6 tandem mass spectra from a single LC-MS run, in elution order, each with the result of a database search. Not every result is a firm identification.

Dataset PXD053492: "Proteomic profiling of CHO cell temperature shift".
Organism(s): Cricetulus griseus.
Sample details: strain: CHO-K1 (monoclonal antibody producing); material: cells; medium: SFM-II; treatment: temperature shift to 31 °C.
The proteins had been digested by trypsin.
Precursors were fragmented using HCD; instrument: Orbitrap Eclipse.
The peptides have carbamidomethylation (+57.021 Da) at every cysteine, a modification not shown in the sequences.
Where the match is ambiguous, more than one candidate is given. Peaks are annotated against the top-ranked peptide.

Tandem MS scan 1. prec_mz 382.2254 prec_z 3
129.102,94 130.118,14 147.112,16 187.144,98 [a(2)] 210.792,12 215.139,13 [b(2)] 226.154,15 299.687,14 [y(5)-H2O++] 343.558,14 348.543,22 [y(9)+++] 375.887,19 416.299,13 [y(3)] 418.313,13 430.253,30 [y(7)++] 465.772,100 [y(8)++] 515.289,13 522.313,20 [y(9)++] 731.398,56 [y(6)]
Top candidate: TLAKDEALKR (confidence 90%)
Mods: none | Formula: C49H89N15O16 | Monoisotopic mass: 1143.6612 Da | Mass error: -5.9 ppm | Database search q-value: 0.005

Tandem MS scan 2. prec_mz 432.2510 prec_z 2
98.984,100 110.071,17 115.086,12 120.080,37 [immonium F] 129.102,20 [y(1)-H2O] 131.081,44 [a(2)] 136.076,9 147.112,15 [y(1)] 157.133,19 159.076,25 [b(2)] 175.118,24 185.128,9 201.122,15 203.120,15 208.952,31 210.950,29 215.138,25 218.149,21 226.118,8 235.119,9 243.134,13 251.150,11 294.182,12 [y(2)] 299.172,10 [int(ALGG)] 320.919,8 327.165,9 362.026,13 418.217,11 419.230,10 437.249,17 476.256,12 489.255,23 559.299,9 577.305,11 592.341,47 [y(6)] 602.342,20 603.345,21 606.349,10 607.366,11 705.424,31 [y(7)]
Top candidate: SALGGALFK (confidence 75%)

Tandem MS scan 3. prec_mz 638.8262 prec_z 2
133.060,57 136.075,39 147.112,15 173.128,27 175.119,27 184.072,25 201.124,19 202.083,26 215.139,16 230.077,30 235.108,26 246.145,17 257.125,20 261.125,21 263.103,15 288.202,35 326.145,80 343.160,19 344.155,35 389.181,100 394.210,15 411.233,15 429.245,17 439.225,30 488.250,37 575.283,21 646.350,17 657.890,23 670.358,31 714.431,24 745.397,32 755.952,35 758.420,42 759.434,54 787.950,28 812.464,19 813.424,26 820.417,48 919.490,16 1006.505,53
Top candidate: none found

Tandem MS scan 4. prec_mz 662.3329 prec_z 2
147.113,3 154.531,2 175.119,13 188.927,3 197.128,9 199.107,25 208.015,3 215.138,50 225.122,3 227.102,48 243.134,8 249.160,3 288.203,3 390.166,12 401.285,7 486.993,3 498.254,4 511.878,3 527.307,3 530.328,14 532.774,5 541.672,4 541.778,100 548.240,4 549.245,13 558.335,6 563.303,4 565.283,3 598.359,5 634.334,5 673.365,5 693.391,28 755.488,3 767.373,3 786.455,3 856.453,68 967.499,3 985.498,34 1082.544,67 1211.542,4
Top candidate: not identified

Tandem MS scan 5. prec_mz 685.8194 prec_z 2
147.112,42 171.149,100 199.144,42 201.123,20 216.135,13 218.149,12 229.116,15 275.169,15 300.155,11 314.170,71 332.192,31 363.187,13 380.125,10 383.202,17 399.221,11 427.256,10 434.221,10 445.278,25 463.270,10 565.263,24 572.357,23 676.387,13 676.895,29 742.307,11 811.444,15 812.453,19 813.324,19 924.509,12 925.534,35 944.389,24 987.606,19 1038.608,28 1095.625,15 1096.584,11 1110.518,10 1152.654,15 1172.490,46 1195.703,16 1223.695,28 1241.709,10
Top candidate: unknown

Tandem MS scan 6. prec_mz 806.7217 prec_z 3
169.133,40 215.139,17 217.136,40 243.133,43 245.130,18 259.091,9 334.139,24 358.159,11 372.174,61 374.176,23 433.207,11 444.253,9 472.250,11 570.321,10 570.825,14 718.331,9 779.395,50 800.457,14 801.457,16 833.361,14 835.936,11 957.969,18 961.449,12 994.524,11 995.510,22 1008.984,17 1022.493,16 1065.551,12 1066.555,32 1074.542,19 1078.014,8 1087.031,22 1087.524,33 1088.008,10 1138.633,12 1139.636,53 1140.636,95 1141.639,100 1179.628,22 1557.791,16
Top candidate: no confident match